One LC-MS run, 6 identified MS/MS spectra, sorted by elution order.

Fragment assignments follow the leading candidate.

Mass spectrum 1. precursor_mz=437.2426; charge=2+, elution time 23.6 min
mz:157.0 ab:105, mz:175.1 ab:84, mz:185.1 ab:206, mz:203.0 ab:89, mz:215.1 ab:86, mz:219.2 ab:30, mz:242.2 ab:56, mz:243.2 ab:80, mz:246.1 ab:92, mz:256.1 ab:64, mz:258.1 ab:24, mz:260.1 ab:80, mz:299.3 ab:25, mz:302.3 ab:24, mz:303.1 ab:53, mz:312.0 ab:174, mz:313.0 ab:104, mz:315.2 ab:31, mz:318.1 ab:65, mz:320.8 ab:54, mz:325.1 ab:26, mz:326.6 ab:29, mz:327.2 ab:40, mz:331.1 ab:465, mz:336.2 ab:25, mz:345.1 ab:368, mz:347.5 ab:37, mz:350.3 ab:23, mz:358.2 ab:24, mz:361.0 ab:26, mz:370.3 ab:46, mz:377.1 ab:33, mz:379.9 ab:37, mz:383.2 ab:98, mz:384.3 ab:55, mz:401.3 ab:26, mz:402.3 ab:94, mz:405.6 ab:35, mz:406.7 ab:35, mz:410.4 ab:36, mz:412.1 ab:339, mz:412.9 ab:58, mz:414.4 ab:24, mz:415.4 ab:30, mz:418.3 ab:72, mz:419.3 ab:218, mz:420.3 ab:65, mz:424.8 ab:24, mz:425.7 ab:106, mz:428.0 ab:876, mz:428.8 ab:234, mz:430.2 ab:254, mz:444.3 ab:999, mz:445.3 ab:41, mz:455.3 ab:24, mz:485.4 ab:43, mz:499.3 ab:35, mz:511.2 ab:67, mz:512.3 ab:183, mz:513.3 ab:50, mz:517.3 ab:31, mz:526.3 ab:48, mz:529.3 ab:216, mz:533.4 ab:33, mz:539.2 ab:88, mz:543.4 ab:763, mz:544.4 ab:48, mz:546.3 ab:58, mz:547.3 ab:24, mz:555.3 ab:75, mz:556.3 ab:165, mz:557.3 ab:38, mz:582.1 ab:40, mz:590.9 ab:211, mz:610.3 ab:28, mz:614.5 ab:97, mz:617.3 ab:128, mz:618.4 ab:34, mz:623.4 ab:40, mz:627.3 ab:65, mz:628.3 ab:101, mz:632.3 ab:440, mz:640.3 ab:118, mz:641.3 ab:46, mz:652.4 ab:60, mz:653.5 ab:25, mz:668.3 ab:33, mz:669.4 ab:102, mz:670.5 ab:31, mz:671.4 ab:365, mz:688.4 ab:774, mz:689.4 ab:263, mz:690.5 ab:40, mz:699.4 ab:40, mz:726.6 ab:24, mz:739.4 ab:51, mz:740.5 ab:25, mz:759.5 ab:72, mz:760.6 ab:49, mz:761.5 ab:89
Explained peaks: 175.1 [y1 +R], 246.1 [y2 +A], 345.1 [y3 +V], 444.3 [y4 +V], 543.4 [y5 +V], 614.5 [y6 +A], 671.4 [y7 +G], 203.0 [b2 +DS], 260.1 [b3 +G], 331.1 [b4 +A], 430.2 [b5 +V], 529.3 [b6 +V], 628.3 [b7 +V], 699.4 [b8 +A], 157.0 [y1-18], 327.2 [y3-18], 526.3 [y5-17], 185.1 [b2-18], 242.2 [b3-18], 412.1 [b5-18], 511.2 [b6-18], 610.3 [b7-18], 428.0 [p-18^2+], 445.3 [y4 M+1], 544.4 [y5 M+1]
Peptide call: DSGAVVVAR (very high, 99%)
Molecular formula: C36H64N12O13; Calculated monoisotopic mass: 872.4716 Da; Residues the ladder does not order: D1-S2

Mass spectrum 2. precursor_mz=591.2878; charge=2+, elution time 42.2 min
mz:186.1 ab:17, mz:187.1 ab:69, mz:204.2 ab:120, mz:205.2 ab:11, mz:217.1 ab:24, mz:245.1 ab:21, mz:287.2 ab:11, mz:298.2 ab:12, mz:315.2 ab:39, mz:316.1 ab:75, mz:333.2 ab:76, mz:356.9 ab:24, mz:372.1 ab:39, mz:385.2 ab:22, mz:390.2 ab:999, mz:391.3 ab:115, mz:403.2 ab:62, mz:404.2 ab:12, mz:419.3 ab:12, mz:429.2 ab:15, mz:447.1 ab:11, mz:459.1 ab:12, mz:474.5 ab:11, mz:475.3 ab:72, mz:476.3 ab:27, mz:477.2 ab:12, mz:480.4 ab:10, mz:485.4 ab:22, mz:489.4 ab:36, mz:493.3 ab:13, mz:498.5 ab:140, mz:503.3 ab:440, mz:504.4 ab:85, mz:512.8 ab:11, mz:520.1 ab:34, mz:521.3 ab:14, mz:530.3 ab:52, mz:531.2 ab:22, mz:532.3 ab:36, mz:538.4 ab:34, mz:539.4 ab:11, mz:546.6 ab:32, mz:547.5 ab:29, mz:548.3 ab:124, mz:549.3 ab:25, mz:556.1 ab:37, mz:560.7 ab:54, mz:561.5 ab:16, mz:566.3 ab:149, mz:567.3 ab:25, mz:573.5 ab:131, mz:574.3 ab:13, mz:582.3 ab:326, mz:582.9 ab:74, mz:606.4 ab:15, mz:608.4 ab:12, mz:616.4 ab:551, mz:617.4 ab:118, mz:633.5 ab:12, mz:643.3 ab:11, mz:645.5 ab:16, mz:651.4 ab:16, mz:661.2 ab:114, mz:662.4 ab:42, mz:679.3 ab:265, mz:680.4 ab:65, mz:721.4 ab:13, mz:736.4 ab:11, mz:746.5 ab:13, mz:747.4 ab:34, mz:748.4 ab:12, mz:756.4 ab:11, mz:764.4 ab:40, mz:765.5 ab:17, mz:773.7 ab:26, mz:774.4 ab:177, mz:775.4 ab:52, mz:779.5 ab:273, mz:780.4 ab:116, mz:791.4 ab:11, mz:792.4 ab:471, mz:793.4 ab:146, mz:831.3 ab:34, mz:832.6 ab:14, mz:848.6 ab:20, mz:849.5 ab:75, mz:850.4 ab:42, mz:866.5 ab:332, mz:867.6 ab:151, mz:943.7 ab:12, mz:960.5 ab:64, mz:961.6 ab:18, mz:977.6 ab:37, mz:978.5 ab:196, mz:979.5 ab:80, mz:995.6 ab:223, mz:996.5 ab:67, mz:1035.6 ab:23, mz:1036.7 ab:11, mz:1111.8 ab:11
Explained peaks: 204.2 [y2 +GK], 333.2 [y3 +E], 390.2 [y4 +G], 503.3 [y5 +I], 616.4 [y6 +L], 779.5 [y7 +Y], 866.5 [y8 +S], 995.6 [y9 +E], 498.5 [y9^2+], 187.1 [b2 +AD], 403.2 [b4 +ES], 566.3 [b5 +Y], 679.3 [b6 +L], 792.4 [b7 +I], 978.5 [b9 +GE], 1035.6 [b10 +G], 315.2 [y3-18], 372.1 [y4-18], 385.2 [b4-18], 548.3 [b5-18], 661.2 [b6-18], 774.4 [b7-18], 960.5 [b9-18], 764.4 [a7], 582.3 [p-18^2+], 391.3 [y4 M+1], 404.2 [b4 M+1], 504.4 [y5 M+1], 549.3 [b5-18 M+1], 567.3 [b5 M+1], 617.4 [y6 M+1], 662.4 [b6-18 M+1], 680.4 [b6 M+1], 775.4 [b7-18 M+1], 780.4 [y7 M+1], 793.4 [b7 M+1], 867.6 [y8 M+1], 961.6 [b9-18 M+1], 979.5 [b9 M+1], 996.5 [y9 M+1], 1036.7 [b10 M+1]
Peptide call: ADESYLIGEGK (very high, 99%)
Molecular formula: C51H80N12O20; Calculated monoisotopic mass: 1180.5612 Da; Residues the ladder does not order: A1-D2

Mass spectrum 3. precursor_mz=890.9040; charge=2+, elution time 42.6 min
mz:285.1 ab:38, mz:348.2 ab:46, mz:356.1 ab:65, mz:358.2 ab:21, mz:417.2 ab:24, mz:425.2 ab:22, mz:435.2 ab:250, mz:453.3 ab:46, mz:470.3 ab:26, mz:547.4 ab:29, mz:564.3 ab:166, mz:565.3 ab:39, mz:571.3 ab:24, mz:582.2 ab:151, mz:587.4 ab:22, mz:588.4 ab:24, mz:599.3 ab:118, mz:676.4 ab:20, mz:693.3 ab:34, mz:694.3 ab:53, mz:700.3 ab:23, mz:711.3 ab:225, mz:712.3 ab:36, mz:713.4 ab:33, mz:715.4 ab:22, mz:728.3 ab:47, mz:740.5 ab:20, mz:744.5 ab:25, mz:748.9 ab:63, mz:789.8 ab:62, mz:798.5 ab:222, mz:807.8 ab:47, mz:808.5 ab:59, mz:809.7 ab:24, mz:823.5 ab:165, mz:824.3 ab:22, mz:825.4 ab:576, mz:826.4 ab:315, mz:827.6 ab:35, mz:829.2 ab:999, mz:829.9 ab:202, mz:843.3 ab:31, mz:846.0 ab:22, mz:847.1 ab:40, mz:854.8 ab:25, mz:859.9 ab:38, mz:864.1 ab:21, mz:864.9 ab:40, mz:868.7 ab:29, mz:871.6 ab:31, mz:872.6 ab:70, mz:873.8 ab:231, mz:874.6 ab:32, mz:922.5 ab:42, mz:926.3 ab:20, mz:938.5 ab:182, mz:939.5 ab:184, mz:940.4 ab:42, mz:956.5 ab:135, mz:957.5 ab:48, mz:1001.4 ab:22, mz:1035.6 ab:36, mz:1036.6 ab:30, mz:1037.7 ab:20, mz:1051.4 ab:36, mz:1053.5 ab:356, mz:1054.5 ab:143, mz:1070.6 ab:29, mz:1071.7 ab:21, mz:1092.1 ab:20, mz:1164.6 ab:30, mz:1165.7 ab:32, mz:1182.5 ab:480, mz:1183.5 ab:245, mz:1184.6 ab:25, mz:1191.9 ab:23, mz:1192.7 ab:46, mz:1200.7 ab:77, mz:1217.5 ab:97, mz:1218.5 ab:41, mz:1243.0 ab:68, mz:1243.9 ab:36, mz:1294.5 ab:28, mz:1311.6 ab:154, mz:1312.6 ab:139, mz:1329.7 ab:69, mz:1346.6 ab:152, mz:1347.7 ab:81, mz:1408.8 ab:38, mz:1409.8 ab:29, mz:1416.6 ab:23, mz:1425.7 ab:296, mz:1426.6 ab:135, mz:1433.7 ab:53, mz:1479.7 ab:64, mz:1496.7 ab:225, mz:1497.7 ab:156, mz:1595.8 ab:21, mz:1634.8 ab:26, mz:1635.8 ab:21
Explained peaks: 348.2 [y3 +SNK], 435.2 [y4 +S], 564.3 [y5 +E], 825.4 [y7 +NF], 938.5 [y8 +I], 1053.5 [y9 +D], 1182.5 [y10 +E], 1311.6 [y11 +E], 1425.7 [y12 +N], 1496.7 [y13 +A], 748.9 [y13^2+], 1595.8 [y14 +V], 798.5 [y14^2+], 285.1 [b3 +ANV], 470.3 [b5 +AN], 599.3 [b6 +E], 728.3 [b7 +E], 843.3 [b8 +D], 956.5 [b9 +I], 1070.6 [b10 +N], 1217.5 [b11 +F], 1346.6 [b12 +E], 1433.7 [b13 +S], 1634.8 [b15 +SN], 417.2 [y4-18], 693.3 [y6-18], 694.3 [y6-17], 1035.6 [y9-18], 1164.6 [y10-18], 1294.5 [y11-17], 1479.7 [y13-17], 453.3 [b5-17], 582.2 [b6-17], 939.5 [b9-17], 1329.7 [b12-17], 1416.6 [b13-17], 571.3 [a6], 700.3 [a7], 711.3 [b7-17 or y6], 565.3 [y5 M+1], 826.4 [y7 M+1], 940.4 [b9-17 M+1], 957.5 [b9 M+1], 1054.5 [y9 M+1], 1071.7 [b10 M+1], 1183.5 [y10 M+1], 1218.5 [b11 M+1], 1312.6 [y11 M+1], 1347.7 [b12 M+1], 1426.6 [y12 M+1], 1497.7 [y13 M+1], 1635.8 [b15 M+1]
Peptide call: ANVANEEDINFESSNK (very high, 99%)
Molecular formula: C73H113N21O31; Calculated monoisotopic mass: 1779.7911 Da; Residues the ladder does not order: A1-N2, S14-N15

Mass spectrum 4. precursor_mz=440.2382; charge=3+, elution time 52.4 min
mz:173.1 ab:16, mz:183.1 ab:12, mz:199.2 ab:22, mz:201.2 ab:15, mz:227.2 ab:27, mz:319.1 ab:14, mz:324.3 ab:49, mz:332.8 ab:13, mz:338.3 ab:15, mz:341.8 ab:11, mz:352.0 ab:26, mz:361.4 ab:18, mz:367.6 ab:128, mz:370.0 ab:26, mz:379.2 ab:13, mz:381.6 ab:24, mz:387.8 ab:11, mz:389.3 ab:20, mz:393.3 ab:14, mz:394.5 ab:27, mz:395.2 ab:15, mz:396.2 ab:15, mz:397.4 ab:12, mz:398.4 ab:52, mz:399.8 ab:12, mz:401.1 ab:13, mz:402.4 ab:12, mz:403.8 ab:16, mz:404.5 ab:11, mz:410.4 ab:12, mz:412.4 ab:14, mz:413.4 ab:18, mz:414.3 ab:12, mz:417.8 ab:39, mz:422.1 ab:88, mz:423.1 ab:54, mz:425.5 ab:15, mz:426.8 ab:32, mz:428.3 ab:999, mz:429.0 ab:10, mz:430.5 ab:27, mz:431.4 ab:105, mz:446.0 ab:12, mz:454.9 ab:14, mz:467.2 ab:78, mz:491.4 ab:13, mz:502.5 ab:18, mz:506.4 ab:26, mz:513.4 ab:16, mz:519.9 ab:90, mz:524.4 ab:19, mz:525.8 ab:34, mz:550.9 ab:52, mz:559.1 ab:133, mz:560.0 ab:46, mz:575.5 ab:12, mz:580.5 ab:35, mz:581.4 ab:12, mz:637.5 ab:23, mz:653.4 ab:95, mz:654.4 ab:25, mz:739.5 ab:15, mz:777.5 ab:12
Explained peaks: 467.2 [y3 +EYR], 637.5 [y5 +GI], 398.4 [y7^2+ +GT], 426.8 [b9^2+], 506.4 [b5-18], 417.8 [b9-18^2+]
Peptide call: EAPIIGTGIEYR (high, 90%)
Molecular formula: C59H95N15O19; Calculated monoisotopic mass: 1317.6929 Da; Residues the ladder does not order: E1-I5, G6-T7, G8-I9, E10-R12

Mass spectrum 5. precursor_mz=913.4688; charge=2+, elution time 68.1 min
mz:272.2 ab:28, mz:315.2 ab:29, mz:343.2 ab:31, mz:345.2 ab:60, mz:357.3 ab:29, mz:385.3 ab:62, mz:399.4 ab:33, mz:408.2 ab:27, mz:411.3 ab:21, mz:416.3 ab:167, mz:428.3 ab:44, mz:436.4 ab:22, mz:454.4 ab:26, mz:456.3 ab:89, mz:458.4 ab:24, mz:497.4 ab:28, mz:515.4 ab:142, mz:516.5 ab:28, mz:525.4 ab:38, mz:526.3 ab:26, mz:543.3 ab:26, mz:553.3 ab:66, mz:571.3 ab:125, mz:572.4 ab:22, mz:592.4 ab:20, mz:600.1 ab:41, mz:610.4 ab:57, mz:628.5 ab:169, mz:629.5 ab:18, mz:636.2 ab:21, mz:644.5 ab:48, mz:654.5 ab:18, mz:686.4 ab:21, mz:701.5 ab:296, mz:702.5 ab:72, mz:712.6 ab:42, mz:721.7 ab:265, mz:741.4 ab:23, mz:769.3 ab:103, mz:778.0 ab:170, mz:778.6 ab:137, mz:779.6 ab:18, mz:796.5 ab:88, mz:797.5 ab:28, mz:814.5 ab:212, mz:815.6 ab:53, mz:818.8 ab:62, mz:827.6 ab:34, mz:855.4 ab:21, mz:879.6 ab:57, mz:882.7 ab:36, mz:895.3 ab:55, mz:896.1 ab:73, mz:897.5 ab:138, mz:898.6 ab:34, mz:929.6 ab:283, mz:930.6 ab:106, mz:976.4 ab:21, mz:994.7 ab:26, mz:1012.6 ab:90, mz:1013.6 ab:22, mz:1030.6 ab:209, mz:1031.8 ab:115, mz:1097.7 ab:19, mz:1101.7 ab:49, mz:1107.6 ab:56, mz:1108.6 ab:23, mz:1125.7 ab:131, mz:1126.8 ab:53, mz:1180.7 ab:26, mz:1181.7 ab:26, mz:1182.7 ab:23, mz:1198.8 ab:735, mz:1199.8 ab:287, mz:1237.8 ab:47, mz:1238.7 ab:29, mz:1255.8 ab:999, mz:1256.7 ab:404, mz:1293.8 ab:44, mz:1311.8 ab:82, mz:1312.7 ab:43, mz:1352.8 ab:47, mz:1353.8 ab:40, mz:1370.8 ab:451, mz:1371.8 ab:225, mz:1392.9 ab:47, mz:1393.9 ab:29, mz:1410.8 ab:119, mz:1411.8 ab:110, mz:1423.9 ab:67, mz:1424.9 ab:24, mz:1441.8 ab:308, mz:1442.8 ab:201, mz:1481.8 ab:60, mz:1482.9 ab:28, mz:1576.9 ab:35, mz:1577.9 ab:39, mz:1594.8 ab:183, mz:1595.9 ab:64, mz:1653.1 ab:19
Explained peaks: 345.2 [y3 +LGR], 416.3 [y4 +A], 515.4 [y5 +V], 644.5 [y6 +E], 701.5 [y7 +G], 814.5 [y8 +L], 929.6 [y9 +D], 1030.6 [y10 +T], 1101.7 [y11 +A], 1198.8 [y12 +P], 1255.8 [y13 +G], 1370.8 [y14 +D], 1441.8 [y15 +A], 721.7 [y15^2+], 778.0 [y16^2+ +I], 827.6 [y17^2+ +V], 272.2 [b3 +GDV], 385.3 [b4 +I], 456.3 [b5 +A], 571.3 [b6 +D], 796.5 [b9 +GPA], 897.5 [b10 +T], 1012.6 [b11 +D], 1125.7 [b12 +L], 1182.7 [b13 +G], 1311.8 [b14 +E], 1410.8 [b15 +V], 1481.8 [b16 +A], 1594.8 [b17 +L], 497.4 [y5-18], 1180.7 [y12-18], 1181.7 [y12-17], 1237.8 [y13-18], 1352.8 [y14-18], 553.3 [b6-18], 610.4 [b7-18], 879.6 [b10-18], 1107.6 [b12-18], 1576.9 [b17-18], 357.3 [a4], 428.3 [a5], 543.3 [a6], 628.5 [y13^2+ or b7], 516.5 [y5 M+1], 572.4 [b6 M+1], 702.5 [y7 M+1], 815.6 [y8 M+1], 898.6 [b10 M+1], 930.6 [y9 M+1], 1031.8 [y10 M+1], 1108.6 [b12-18 M+1], 1126.8 [b12 M+1], 1199.8 [y12 M+1], 1256.7 [y13 M+1], 1312.7 [b14 M+1], 1371.8 [y14 M+1], 1411.8 [b15 M+1], 1442.8 [y15 M+1], 1482.9 [b16 M+1], 1595.9 [b17 M+1]
Peptide call: GDVIADGPATDLGEVALGR (very high, 99%)
Molecular formula: C77H128N22O29; Calculated monoisotopic mass: 1824.9218 Da; Residues the ladder does not order: G1-D2, G18-R19

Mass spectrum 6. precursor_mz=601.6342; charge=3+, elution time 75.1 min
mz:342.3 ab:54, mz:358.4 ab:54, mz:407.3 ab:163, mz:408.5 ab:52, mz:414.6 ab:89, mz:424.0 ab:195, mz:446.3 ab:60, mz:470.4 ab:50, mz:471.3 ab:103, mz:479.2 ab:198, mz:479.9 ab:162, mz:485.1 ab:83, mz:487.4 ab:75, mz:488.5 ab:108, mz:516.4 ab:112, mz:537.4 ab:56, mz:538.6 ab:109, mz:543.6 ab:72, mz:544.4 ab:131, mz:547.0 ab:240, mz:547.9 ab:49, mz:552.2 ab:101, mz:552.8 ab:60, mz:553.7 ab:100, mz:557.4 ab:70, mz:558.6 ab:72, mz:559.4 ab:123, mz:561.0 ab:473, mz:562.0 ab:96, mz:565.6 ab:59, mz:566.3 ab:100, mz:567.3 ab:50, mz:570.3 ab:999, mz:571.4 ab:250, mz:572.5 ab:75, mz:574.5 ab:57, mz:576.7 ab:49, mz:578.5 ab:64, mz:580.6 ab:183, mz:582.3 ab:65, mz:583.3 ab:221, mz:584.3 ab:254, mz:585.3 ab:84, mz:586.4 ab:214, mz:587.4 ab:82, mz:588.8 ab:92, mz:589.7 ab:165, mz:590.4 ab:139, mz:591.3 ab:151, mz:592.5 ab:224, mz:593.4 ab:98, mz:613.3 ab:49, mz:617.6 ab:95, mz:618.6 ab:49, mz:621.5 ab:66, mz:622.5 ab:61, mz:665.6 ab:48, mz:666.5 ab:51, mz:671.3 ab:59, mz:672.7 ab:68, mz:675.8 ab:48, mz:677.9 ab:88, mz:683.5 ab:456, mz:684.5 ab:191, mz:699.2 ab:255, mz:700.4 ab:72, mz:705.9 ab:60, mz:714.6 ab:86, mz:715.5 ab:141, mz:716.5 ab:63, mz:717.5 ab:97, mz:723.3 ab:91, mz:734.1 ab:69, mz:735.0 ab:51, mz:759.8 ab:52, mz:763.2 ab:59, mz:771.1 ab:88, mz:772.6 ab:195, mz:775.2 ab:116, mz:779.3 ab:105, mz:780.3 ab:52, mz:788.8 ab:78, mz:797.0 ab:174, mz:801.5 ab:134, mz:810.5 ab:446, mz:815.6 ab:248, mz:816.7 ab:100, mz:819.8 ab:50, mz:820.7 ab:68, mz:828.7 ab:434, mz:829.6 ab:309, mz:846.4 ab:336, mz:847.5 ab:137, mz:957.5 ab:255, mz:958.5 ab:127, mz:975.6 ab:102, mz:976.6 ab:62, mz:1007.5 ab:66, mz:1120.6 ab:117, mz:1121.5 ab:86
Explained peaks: 407.3 [y3 +M(+15.99)IK], 570.3 [y4 +Y], 683.5 [y5 +I], 342.3 [y5^2+], 846.4 [y6 +Y], 424.0 [y6^2+], 975.6 [y7 +E], 488.5 [y7^2+], 552.8 [y8^2+ +E], 723.3 [y11^2+ +IDI], 358.4 [b3 +NKD], 471.3 [b4 +I], 957.5 [b8], 479.2 [b8^2+], 1120.6 [b9 +Y], 561.0 [b9^2+], 408.5 [y3 M+1], 571.4 [y4 M+1], 684.5 [y5 M+1], 847.5 [y6 M+1], 958.5 [b8 M+1], 976.6 [y7 M+1], 1121.5 [b9 M+1]
Peptide call: NKDIDIEEYIYM(+15.99)IK (very high, 99%)
Molecular formula: C81H127N17O27S; Calculated monoisotopic mass: 1801.8808 Da; Residues the ladder does not order: N1-D3, D5-I6, M12-K14

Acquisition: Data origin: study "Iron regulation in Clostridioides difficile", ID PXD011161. Sampled organism(s): Clostridioides difficile 050-P50-2011. Sample details: material: cells (cytoplasmic proteome); genotype: wild type; treatment: high iron; dose: 15 µM iron; time: exponential growth phase; medium: Clostridium difficile minimal medium (CDMM). The digestion used trypsin. Which instrument and fragmentation? LTQ Orbitrap Elite and CID. Expect fragment mass errors of up to 0.5 m/z.